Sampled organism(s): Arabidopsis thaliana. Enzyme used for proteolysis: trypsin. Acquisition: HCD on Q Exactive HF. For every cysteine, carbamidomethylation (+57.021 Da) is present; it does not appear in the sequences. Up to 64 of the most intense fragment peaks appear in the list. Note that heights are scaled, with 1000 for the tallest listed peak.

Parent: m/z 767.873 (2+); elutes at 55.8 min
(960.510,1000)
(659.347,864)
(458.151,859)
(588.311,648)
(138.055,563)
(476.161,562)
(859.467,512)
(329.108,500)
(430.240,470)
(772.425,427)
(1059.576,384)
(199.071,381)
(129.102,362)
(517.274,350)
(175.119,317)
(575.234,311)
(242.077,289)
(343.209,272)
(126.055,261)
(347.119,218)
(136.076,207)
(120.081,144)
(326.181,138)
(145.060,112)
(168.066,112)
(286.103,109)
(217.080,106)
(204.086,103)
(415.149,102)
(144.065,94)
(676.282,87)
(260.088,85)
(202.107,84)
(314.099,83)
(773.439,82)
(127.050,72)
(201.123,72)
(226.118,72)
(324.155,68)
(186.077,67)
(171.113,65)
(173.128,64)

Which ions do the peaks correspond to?
- 960.510: y_10+
- 659.347: y_7+
- 458.151: b_4-H2O+
- 588.311: y_6+
- 476.161: b_4+
- 859.467: y_9+
- 329.108: b_3-H2O+
- 430.240: y_4+
- 772.425: y_8+
- 1059.576: y_11+
- 199.071: SE-H2O internal
- 517.274: y_5+
- 175.119: y_1+
- 575.234: b_5+
- 242.077: b_2-H2O+
- 343.209: y_3+
- 347.119: b_3+
- 326.181: y_3-NH3+
- 145.060: b_1+
- 217.080: SE internal
- 676.282: b_6+
- 260.088: b_2+
- 201.123: VT internal
- 173.128: VT-CO internal

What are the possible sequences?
{"(carb)-TDSEVTSLAASSPAR": 0.90}

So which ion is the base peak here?
The signal at m/z 960.510 corresponds to y_10+, namely the last 10 residues (TSLAASSPAR), charge 1+.

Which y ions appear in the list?
y1, y3, y4, y5, y6, y7, y8, y9, y10 and y11.

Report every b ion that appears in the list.
b1, b2, b3, b4, b5 and b6.